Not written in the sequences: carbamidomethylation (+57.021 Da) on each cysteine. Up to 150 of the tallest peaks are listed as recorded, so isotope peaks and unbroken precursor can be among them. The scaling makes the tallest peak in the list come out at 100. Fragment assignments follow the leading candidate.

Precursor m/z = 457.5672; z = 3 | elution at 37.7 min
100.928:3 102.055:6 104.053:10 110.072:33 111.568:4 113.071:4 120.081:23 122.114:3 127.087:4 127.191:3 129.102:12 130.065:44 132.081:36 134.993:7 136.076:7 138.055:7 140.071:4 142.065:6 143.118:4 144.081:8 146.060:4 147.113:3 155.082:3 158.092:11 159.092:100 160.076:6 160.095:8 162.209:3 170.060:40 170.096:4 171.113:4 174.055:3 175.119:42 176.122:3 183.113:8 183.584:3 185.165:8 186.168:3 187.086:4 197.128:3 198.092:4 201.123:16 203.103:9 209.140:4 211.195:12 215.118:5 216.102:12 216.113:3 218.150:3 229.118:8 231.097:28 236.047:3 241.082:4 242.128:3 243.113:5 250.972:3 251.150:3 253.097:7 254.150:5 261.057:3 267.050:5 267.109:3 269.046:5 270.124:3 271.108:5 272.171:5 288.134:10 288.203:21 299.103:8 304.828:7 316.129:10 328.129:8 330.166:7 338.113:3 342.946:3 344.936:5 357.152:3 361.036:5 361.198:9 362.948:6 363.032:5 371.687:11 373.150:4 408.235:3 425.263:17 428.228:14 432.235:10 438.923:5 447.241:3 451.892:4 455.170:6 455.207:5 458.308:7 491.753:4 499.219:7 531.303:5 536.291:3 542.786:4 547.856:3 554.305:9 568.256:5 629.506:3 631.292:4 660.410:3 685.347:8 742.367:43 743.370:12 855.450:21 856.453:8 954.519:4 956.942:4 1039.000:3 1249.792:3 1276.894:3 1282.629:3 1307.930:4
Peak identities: {"102.055": "imm E", "104.053": "imm M", "110.072": "imm H", "158.092": "y1-NH3", "159.092": "imm W", "160.095": "imm W isotope", "175.119": "y1", "176.122": "y1 isotope", "270.124": "b2-H2O", "288.134": "b2", "288.203": "y2", "330.166": "internal TEV", "371.687": "y6^2", "408.235": "y3-NH3", "425.263": "y3", "428.228": "y7^2", "451.892": "prec-NH3^3", "455.170": "internal GMEH", "536.291": "y4-H2O", "554.305": "y4", "685.347": "y5", "742.367": "y6", "743.370": "y6 isotope", "855.450": "y7", "856.453": "y7 isotope", "954.519": "y8"}
Sequence: WTEVIGMEHIR - 99%
Mods: none
Monoisotopic mass: 1369.6813 Da
Share of listed intensity explained: 41%
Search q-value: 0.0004
From protein: Lipid A biosynthesis lauroyltransferase (lpxL, P0ACV1)
Organism: Escherichia coli
Observed mass: 1369.680 Da
Order taken from the database: W1-T2

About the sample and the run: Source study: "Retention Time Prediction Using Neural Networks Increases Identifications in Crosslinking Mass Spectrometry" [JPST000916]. Origin (species): Escherichia coli. The study develops a neural network (xiRT) to predict chromatographic retention times of crosslinked peptides and uses them to rescore crosslink identifications. Data come from a DSS-crosslinked E. coli lysate separated by SEC, SCX, hSAX and reversed-phase chromatography, and from a crosslinked Fanconi anaemia monoubiquitin ligase complex separated by SCX and reversed phase. enzyme=trypsin. Which instrument? Q Exactive.